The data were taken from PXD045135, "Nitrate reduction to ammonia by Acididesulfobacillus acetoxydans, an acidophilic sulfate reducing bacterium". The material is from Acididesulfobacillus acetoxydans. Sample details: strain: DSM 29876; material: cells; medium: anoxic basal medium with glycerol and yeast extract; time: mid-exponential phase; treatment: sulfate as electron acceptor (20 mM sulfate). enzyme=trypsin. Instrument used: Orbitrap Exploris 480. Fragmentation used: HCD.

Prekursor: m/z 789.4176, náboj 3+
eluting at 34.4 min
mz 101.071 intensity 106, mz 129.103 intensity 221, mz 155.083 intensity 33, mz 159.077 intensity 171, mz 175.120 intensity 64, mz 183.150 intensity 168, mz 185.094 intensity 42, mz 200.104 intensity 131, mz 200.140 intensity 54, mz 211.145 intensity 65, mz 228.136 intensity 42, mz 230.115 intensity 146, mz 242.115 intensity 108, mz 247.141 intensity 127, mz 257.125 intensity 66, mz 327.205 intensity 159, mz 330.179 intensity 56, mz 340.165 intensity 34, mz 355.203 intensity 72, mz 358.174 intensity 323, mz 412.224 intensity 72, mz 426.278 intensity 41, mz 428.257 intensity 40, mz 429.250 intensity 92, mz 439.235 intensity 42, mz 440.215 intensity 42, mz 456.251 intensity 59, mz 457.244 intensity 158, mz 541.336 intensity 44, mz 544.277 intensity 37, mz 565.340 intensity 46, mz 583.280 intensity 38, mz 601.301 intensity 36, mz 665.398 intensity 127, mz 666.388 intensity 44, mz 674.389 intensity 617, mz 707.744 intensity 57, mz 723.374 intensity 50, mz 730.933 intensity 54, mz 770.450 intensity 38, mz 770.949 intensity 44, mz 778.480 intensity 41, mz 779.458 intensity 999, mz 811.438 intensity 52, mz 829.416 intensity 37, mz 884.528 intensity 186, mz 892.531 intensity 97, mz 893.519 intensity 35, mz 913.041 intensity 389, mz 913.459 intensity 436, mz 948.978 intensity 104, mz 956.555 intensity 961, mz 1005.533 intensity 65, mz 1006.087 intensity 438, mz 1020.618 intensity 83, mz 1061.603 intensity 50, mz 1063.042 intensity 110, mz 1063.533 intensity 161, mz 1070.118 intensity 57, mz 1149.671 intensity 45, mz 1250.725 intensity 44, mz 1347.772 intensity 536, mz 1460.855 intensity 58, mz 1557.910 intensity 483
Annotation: 175.12 (y1), 541.34 (b5), 723.37 (y12++), 829.42 (y14++), 913.46 (y16++), 948.98 (y17++), 1005.53 (b10-NH3), 1063.04 (y19++)
Rank 1: LKDLAPAPDTWLVAWGDADRR (confidence 90%)
PTMs: none | Chemical formula: C107H164N30O31 | Precursor mass error: +5.5 ppm | Matched intensity: 10% | Bond coverage: 6 of 20 | From protein: Exonuclease (DEACI_1594, A0A8S0W895) | Observed mass: 2365.231 Da | Order not fixed by the main ion series: L1-K2, D3-L4, P6-A7, P8-D9, T10-R20